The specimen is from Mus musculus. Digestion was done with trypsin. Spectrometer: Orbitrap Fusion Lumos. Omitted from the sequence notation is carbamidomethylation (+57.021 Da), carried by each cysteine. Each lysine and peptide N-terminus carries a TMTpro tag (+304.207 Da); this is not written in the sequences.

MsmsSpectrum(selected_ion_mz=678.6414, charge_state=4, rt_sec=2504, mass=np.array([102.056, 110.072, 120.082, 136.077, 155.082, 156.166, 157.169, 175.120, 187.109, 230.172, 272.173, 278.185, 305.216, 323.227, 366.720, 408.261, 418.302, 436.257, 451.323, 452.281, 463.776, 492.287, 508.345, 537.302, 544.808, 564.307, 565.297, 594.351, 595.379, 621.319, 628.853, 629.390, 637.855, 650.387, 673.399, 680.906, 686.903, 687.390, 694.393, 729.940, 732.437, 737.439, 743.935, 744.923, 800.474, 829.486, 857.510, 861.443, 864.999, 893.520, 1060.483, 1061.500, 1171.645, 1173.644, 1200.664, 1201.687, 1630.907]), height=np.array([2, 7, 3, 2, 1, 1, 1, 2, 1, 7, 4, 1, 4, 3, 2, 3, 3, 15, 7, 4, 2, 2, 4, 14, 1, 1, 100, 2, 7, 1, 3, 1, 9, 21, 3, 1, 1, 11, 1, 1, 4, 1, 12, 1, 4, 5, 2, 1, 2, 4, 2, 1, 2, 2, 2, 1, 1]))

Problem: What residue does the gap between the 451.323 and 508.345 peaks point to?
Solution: Subtraction gives 57.022, which matches the residue mass of glycine (G) (57.021).

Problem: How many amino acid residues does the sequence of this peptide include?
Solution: 20 residues.

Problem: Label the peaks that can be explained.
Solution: 451.323: y1, 508.345: y2, 595.379: y3, 732.437: y4, 366.720: y4^2, 829.486: y5, 463.776: y6^2, 492.287: y7^2, 621.319: b3, 544.808: b7^2, 637.855: b9^2, 687.390: b10^2, 743.935: b11^2, 800.474: b12^2, 864.999: b13^2, 861.443: b5-NH3, 628.853: b9-H2O^2, 102.056: imm. E, 110.072: imm. H, 305.216: whole tag

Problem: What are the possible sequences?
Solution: NSDRTPLVSVLLEGPPHSGK
Est. probability: 0.99

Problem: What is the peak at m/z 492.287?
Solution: The m/z 492.287 peak is y7^2, meaning the last 7 residues (GPPHSGK), charge 2+.

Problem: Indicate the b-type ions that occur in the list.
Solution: b3, b7, b9, b10, b11, b12 and b13.